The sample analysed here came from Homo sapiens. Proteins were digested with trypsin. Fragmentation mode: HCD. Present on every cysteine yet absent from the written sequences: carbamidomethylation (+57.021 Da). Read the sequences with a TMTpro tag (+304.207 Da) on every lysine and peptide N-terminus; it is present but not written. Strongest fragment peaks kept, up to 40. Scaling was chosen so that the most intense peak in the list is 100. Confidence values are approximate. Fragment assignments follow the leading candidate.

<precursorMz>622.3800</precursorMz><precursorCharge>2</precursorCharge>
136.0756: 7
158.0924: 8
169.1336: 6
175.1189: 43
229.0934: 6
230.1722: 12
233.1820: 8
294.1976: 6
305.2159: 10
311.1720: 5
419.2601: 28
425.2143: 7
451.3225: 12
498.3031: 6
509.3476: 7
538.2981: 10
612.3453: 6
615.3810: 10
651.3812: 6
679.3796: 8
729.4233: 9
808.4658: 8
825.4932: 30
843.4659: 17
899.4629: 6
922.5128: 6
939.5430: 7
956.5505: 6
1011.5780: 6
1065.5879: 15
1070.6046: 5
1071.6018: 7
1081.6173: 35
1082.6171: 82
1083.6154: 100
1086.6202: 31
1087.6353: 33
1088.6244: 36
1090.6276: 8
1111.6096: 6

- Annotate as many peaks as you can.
  175.1189 y1 +R, 825.4932 y7, 419.2601 b1 +N, 615.3810 b3 +PV, 729.4233 b4 +N, 843.4659 b5 +N, 956.5505 b6 +L, 158.0924 y1-17, 612.3453 y5-17, 808.4658 y7-17, 498.3031 b2-18, 311.1720 int(PVN), 425.2143 int(PVNN), 538.2981 int(PVNNL), 651.3812 int(PVNNLI), 305.2159 whole tag

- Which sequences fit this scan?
  NPVNNLIR (90%)

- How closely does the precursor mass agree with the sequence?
  The error is +6.9 ppm relative to the theoretical m/z of 622.3757.